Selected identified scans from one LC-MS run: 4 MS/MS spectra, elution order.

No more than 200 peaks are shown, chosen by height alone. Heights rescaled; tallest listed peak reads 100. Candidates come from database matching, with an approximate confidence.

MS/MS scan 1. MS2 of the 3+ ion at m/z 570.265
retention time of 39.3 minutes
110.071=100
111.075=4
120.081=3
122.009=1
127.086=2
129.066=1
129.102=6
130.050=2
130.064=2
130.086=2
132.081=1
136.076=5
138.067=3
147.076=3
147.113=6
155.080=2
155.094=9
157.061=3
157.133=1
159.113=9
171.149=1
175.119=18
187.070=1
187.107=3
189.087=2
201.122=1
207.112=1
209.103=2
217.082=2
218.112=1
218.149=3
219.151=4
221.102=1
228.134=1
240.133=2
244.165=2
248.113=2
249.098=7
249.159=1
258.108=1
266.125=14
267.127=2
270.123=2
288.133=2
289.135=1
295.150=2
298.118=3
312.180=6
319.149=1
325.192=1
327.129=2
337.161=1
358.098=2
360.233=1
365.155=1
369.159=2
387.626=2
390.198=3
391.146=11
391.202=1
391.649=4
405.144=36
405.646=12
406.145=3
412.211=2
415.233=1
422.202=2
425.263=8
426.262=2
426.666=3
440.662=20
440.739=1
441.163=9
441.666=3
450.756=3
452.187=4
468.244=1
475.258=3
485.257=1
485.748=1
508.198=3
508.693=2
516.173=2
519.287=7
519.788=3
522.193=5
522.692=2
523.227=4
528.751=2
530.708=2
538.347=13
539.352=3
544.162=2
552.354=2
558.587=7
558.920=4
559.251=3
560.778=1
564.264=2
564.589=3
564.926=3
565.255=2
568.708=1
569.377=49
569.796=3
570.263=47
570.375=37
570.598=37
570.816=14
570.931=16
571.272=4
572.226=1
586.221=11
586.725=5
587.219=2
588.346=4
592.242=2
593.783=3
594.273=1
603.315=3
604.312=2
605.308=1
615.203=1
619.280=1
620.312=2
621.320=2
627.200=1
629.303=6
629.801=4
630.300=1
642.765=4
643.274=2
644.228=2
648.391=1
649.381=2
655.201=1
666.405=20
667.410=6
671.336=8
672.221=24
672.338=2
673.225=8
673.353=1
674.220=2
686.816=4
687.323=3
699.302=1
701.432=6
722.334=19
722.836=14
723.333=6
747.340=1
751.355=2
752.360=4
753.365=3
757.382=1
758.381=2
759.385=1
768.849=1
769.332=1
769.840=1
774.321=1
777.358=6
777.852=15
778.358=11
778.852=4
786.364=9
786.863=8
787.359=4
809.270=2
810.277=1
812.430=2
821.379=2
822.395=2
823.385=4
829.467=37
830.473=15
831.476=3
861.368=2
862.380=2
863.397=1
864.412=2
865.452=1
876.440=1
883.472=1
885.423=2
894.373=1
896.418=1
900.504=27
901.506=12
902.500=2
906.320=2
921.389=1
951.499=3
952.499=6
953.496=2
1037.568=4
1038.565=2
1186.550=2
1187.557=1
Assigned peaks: 175.119 = y1 +R; 312.180 = y2 +H; 425.263 = y3 +I; 538.347 = y4 +I; 666.405 = y5 +Q; 829.467 = y6 +Y; 415.233 = y6(2+); 900.504 = y7 +A; 450.756 = y7(2+); 1037.568 = y8 +H; 519.287 = y8(2+); 1186.550 = y9 +C(+45.99); 593.783 = y9(2+); 629.303 = y10(2+) +A; 686.816 = y11(2+) +D; 722.334 = y12(2+) +A; 786.364 = y13(2+) +Q; 266.125 = b2 +HQ; 337.161 = b3 +A; 452.187 = b4 +D; 523.227 = b5 +A; 672.221 = b6 +C(+45.99); 405.144 = b7(2+) +H; 440.662 = b8(2+) +A; 522.193 = b9(2+) +Y; 586.221 = b10(2+) +Q; 642.765 = b11(2+) +I; 699.302 = b12(2+) +I; 295.150 = y2-NH3; 649.381 = y5-NH3; 325.192 = y5-NH3(2+); 883.472 = y7-NH3; 777.358 = y13-H2O(2+); 777.852 = y13-NH3(2+); 248.113 = b2-H2O; 249.098 = b2-NH3; 319.149 = b3-H2O; 655.201 = b6-NH3; 644.228 = a6; 564.264 = prec-H2O(3+); 564.589 = prec-NH3(3+); 570.263 = prec(3+); 187.070 = int(AD); 209.103 = int(HA); 258.108 = int(ADA); 358.098 = int(AC(+45.99)H); 110.071 = imm. H; 136.076 = imm. Y; 111.075 = imm. H 13C; 267.127 = b2 13C; 405.646 = b7(2+) 13C; 406.145 = b7(2+) 13C2; 426.262 = y3 13C; 441.163 = b8(2+) 13C; 441.666 = b8(2+) 13C2; 519.788 = y8(2+) 13C; 522.692 = b9(2+) 13C; 539.352 = y4 13C; 564.926 = prec-NH3(3+) 13C; 570.598 = prec(3+) 13C; 570.931 = prec(3+) 13C2; 586.725 = b10(2+) 13C; 629.801 = y10(2+) 13C; 630.300 = y10(2+) 13C2; 667.410 = y5 13C; 673.225 = b6 13C; 687.323 = y11(2+) 13C; 722.836 = y12(2+) 13C; 723.333 = y12(2+) 13C2; 778.358 = y13-NH3(2+) 13C; 786.863 = y13(2+) 13C; 787.359 = y13(2+) 13C2; 830.473 = y6 13C; 831.476 = y6 13C2; 901.506 = y7 13C; 1038.565 = y8 13C; 1187.557 = y9 13C
Peptide: HQADAC(+45.99)HAYQIIHR
Estimated confidence: almost certain
Chemical formula: C72H109N25O20S2
Calculated mass: 1707.7722 Da
Protein match: Legumain (Lgmn, Q9R0J8)

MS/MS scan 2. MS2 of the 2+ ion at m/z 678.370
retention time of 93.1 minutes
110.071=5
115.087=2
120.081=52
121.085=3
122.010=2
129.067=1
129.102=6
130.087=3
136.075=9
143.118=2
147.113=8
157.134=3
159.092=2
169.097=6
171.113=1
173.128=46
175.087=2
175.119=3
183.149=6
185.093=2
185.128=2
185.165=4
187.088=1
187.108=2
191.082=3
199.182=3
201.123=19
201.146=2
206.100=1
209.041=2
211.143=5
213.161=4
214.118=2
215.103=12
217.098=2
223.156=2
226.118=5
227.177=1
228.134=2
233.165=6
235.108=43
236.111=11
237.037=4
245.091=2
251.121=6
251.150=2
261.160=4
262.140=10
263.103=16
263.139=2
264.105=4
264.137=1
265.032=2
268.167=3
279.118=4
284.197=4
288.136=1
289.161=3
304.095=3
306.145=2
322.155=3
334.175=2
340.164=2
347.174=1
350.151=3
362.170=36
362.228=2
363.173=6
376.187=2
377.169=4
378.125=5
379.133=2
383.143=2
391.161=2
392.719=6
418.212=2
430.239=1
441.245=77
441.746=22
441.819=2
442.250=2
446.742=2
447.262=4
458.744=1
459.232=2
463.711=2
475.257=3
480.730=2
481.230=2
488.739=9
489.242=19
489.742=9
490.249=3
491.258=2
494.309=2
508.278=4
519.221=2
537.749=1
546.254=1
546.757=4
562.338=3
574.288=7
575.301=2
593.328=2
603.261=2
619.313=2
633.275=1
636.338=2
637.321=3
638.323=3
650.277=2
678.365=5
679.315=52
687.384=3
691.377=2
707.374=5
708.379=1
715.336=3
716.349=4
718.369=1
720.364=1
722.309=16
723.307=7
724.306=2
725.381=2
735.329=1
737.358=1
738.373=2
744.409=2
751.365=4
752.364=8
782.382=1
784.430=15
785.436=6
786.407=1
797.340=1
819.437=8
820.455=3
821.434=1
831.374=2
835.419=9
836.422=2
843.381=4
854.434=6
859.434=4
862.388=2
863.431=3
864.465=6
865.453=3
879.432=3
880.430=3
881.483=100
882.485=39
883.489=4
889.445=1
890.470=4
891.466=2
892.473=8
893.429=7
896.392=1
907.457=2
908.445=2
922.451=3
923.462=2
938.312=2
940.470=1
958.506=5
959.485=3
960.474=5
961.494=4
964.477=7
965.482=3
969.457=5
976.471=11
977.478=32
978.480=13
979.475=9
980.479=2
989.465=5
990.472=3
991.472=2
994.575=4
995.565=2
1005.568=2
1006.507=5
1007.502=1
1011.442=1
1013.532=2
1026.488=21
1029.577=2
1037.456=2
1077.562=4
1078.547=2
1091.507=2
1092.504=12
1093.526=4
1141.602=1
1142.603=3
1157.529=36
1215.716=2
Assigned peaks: 175.119 = y1 +R; 289.161 = y2 +N; 574.288 = y5 +GVE; 687.384 = y6 +I; 784.430 = y7 +P; 392.719 = y7(2+); 881.483 = y8 +P; 441.245 = y8(2+); 994.575 = y9 +L; 215.103 = b2 +VD; 362.170 = b3 +F; 475.257 = b4 +L; 864.465 = y8-NH3; 187.108 = a2; 334.175 = a3; 447.262 = a4; 678.365 = prec(2+); 268.167 = int(PIG); 376.187 = int(DFL); 593.328 = int(PPIGVE); 120.081 = imm. F; 121.085 = imm. F 13C; 363.173 = b3 13C; 441.746 = y8(2+) 13C; 442.250 = y8(2+) 13C2; 785.436 = y7 13C; 882.485 = y8 13C; 883.489 = y8 13C2
Peptide: VDFLPPIGVENR
Estimated confidence: almost certain
Chemical formula: C62H98N16O18
Calculated mass: 1354.7245 Da
Likely co-fragmented peptide: DFDPQNFLDDK/2 at m/z 677.30, with 147.113 = y1; 262.140 = y2; 263.103 = b2; 377.169 = y3; 490.249 = y4; 637.321 = y5; 751.365 = y6; 976.471 = y8; 1091.507 = y9

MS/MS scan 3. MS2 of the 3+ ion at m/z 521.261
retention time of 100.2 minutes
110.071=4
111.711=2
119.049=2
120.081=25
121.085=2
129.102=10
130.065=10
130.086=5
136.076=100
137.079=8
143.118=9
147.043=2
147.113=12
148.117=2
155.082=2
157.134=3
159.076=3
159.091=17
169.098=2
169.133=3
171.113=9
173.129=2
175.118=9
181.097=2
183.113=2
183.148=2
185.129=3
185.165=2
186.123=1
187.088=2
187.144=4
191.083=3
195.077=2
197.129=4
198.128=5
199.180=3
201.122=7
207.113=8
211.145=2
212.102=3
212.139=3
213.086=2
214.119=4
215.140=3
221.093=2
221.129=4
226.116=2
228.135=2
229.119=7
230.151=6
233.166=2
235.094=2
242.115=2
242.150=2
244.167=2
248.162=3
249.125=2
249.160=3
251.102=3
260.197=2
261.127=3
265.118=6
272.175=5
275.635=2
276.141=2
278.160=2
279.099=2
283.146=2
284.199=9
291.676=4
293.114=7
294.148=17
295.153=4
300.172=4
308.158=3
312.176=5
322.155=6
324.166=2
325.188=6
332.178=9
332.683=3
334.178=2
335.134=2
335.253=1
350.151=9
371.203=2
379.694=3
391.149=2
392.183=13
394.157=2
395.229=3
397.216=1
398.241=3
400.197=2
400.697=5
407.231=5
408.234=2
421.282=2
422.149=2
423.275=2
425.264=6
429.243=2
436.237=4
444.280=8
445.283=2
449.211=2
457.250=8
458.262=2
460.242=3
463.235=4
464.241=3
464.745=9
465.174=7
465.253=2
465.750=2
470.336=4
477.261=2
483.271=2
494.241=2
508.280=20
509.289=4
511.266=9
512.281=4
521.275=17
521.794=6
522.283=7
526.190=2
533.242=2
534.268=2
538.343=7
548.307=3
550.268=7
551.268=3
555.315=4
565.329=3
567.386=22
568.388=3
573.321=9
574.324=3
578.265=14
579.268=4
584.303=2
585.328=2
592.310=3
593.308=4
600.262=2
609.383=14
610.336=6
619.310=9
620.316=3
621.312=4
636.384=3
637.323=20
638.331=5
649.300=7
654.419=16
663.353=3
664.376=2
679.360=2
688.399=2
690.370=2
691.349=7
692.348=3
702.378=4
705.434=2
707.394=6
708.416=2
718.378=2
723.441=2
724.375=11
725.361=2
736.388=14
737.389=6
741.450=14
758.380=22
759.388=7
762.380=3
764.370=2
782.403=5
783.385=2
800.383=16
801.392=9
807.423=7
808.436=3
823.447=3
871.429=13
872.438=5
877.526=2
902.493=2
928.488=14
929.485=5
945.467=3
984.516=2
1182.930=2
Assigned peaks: 147.113 = y1 +K; 294.148 = y2 +M(+15.99); 407.231 = y3 +I; 508.280 = y4 +T; 637.323 = y5 +E; 800.383 = y6 +Y; 400.697 = y6(2+); 871.429 = y7 +A; 984.516 = y8 +L; 229.119 = b2 +LD; 392.183 = b3 +Y; 578.265 = b4 +W; 691.349 = b5 +L; 762.380 = b6 +A; 129.102 = y1-H2O; 130.086 = y1-NH3; 230.151 = y2-CH4SO; 444.280 = y4-CH4SO; 573.321 = y5-CH4SO; 619.310 = y5-H2O; 736.388 = y6-CH4SO; 807.423 = y7-CH4SO; 201.122 = a2; 550.268 = a4; 663.353 = a5; 463.235 = int(YWL); 465.174 = int(DYW); 534.268 = int(YWLA); 136.076 = imm. Y; 159.091 = imm. W; 137.079 = imm. Y 13C; 148.117 = y1 13C; 295.153 = y2 13C; 408.234 = y3 13C; 445.283 = y4-CH4SO 13C; 551.268 = a4 13C; 574.324 = y5-CH4SO 13C; 579.268 = b4 13C; 620.316 = y5-H2O 13C; 638.331 = y5 13C; 692.348 = b5 13C; 737.389 = y6-CH4SO 13C; 801.392 = y6 13C; 872.438 = y7 13C
Peptide: LDYWLAYETIM(+15.99)K
Estimated confidence: almost certain
Chemical formula: C74H108N14O21S
Calculated mass: 1560.7534 Da
Protein match: L-gulonolactone oxidase (Gulo, P10867)
Likely co-fragmented peptide: NPLWVNVSSPPLLK/3 at m/z 521.97, with 212.102 = b2; 260.197 = y2; 325.188 = b3; 470.336 = y4; 511.266 = b4; 567.386 = y5; 610.336 = b5; 654.419 = y6; 724.375 = b6; 741.450 = y7; 823.447 = b7

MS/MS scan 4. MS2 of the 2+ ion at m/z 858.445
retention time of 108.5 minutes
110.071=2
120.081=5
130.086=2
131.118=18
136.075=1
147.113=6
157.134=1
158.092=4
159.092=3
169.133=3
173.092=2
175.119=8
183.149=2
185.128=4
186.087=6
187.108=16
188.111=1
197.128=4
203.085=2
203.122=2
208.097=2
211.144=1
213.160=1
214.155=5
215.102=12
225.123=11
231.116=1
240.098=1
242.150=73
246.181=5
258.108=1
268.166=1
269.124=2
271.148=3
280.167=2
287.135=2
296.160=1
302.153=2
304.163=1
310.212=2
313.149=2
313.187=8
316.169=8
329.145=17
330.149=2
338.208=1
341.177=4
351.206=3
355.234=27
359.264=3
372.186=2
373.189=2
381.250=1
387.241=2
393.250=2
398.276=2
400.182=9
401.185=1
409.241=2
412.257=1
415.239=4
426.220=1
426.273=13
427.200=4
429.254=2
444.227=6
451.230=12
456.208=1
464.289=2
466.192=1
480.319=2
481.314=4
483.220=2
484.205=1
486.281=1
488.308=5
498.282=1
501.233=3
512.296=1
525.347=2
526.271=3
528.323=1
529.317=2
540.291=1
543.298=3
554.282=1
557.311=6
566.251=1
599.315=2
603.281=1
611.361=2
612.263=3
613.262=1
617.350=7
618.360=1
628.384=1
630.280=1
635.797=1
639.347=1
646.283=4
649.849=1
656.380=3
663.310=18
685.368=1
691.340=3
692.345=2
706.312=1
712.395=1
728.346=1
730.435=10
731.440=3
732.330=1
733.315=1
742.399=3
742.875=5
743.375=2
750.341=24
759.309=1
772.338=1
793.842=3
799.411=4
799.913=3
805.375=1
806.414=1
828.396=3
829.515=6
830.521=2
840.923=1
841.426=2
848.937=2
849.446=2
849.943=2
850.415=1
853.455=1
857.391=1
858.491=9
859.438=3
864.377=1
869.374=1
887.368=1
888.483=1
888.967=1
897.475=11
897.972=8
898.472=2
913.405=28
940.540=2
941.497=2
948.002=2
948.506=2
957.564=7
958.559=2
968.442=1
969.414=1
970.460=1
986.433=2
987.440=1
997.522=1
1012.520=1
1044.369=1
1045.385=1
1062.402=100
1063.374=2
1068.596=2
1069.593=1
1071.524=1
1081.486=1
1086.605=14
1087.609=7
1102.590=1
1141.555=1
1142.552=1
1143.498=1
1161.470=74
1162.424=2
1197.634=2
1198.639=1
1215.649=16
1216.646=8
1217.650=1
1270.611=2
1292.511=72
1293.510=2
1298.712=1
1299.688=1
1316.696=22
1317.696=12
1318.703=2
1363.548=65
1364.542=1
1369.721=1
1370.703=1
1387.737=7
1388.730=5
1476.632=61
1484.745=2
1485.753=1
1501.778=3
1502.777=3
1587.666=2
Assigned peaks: 147.113 = y1 +K; 246.181 = y2 +V; 359.264 = y3 +I; 488.308 = y4 +E; 617.350 = y5 +E; 730.435 = y6 +L; 957.564 = y8 +QV; 1086.605 = y9 +E; 1215.649 = y10 +E; 1316.696 = y11 +T; 1387.737 = y12 +A; 1501.778 = y13 +N; 215.102 = b2 +DV; 329.145 = b3 +N; 400.182 = b4 +A; 501.233 = b5 +T; 759.309 = b7 +EE; 887.368 = b8 +Q; 986.433 = b9 +V; 130.086 = y1-NH3; 940.540 = y8-NH3; 1068.596 = y9-H2O; 1197.634 = y10-H2O; 599.315 = y10-H2O(2+); 649.849 = y11-H2O(2+); 1369.721 = y12-H2O; 1370.703 = y12-NH3; 685.368 = y12-H2O(2+); 1484.745 = y13-NH3; 742.875 = y13-NH3(2+); 483.220 = b5-H2O; 484.205 = b5-NH3; 612.263 = b6-H2O; 968.442 = b9-H2O; 969.414 = b9-NH3; 187.108 = a2; 372.186 = a4; 269.124 = int(NAT-H2O); 287.135 = int(NAT); 188.111 = a2 13C; 330.149 = b3 13C; 401.185 = b4 13C; 613.262 = b6-H2O 13C; 731.440 = y6 13C; 743.375 = y13-NH3(2+) 13C; 958.559 = y8 13C; 987.440 = b9 13C; 1069.593 = y9-H2O 13C; 1087.609 = y9 13C; 1198.639 = y10-H2O 13C; 1216.646 = y10 13C; 1217.650 = y10 13C2; 1317.696 = y11 13C; 1318.703 = y11 13C2; 1388.730 = y12 13C; 1485.753 = y13-NH3 13C; 1502.777 = y13 13C
Peptide: DVNATEEQVLEEIVK
Estimated confidence: almost certain
Chemical formula: C73H122N18O29
Calculated mass: 1714.8625 Da
Protein match: Acyl-CoA synthetase short-chain family member 3, mitochondrial (Acss3, A0A0G2K047)

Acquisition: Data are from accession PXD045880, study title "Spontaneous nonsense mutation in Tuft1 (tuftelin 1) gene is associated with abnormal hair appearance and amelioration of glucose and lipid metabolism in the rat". The sample analysed here came from Rattus norvegicus. The sample: strain: BXH6 recombinant inbred; material: liver; genotype: Tuft1 nonsense mutant. Enzymatic digestion was performed using trypsin. Instrument: Orbitrap Exploris 480; fragmentation: HCD.